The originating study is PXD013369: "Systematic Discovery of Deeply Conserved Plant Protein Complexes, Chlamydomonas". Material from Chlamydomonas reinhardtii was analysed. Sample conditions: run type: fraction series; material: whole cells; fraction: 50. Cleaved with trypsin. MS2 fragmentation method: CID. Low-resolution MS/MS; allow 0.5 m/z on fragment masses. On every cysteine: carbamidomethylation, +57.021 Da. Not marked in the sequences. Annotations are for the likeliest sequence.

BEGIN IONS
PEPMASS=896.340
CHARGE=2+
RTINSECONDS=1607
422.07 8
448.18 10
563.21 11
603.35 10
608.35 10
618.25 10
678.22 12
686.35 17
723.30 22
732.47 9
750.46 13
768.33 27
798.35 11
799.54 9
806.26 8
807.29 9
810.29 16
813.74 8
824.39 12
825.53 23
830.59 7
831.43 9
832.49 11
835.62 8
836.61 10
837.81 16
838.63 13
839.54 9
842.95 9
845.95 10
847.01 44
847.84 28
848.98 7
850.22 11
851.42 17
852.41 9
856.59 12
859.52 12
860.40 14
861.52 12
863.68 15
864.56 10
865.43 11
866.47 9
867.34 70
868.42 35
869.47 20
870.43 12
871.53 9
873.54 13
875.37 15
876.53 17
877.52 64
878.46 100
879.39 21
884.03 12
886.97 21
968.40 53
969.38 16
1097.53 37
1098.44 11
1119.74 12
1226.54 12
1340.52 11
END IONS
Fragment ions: 448.18 is y3 +CLR; 563.21 is y4 +D; 723.30 is y5 +C; 810.29 is y6 +S; 867.34 is y7 +G; 968.40 is y8 +T; 1097.53 is y9 +E; 1226.54 is y10 +E; 1340.52 is y11 +N; 824.39 is b7; 813.74 is y14-H2O²⁺; 678.22 is b6-NH3; 806.26 is b7-H2O; 807.29 is b7-NH3; 868.42 is y7 iso1; 969.38 is y8 iso1; 1098.44 is y9 iso1
Hits:
* FGSCNEETGSCDCLR [secure]
Mods: only the fixed ones | Molecular formula: C68H106N22O29S3 | Bonds covered: 9 of 14